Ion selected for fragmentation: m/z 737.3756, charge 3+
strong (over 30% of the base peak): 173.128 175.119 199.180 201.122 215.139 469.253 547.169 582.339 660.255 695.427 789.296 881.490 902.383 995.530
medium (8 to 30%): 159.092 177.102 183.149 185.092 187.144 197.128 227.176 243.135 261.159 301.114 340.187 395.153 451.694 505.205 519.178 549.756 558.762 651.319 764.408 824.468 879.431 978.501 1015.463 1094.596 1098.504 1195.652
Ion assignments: 175.119 y1; 469.253 y3; 582.339 y4; 695.427 y5; 824.468 y6; 881.490 y7; 995.530 y8; 1094.596 y9; 1195.652 y10; 547.169 b4; 660.255 b5; 789.296 b6; 395.153 b6^2; 902.383 b7; 451.694 b7^2; 1015.463 b8; 558.762 b9^2; 978.501 y8-NH3; 1098.504 b9-H2O; 549.756 b9-H2O^2; 519.178 a4; 173.128 internal TV-CO; 187.144 internal LT-CO; 197.128 internal LT-H2O; 199.180 internal IL-CO; 201.122 internal TV; 215.139 internal LT; 227.176 internal IL; 243.135 internal IE; 261.159 internal LF; 301.114 internal NGE
Ranking:
1) C(pyrocam)HEHIEILTVNGELLFFR 0.70
2) anything else 0.30
Precursor neutral mass: 2209.105 Da

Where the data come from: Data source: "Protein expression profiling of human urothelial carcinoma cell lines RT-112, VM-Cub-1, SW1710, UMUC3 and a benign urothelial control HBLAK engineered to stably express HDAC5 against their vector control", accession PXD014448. The analysed material came from Homo sapiens. Sample details: strain: RT-112; material: cultured cells; genotype: HDAC5 overexpression (lentiviral); health: urothelial carcinoma; medium: DMEM GlutaMAX with 10% fetal calf serum. Proteolysis: trypsin. Run on Q Exactive, fragmented with HCD.